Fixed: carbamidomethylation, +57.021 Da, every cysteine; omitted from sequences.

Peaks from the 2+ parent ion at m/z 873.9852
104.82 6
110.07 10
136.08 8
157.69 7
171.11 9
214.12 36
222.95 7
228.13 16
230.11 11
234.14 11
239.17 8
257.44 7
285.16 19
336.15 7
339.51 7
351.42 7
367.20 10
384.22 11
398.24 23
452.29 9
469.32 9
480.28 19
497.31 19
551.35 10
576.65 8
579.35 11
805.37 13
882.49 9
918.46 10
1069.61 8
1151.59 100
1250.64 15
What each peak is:
| m/z | ion |
|---|---|
| 234.14 | y(2) |
| 1151.59 | y(11) |
| 1250.64 | y(12) |
| 214.12 | b(2) |
| 384.22 | b(4) |
| 497.31 | b(5) |
| 367.20 | b(4)-NH3 |
| 480.28 | b(5)-NH3 |
| 579.35 | b(6)-NH3 |
| 171.11 | internal LG |
| 228.13 | internal NL |
| 285.16 | internal NLG |
| 398.24 | internal NLGL |
| 136.08 | immonium Y |
Leading candidate: VNLGLVPDTGGTYLLSK
Assignment confidence: 90%
PTMs: none
Theoretical neutral mass: 1745.9564 Da
Error: -0.3 ppm
Explained intensity: 67%
Bonds covered: 5 of 16
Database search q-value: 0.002
Measured neutral mass: 1745.956 Da
Peptide ends: one end was not made by the enzyme
Stretches of unproven order: V1-N2, L3-G4, P7-L15, S16-K17

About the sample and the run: Peptides were generated by digestion with trypsin. Recorded with HCD fragmentation (instrument: Q Exactive HF).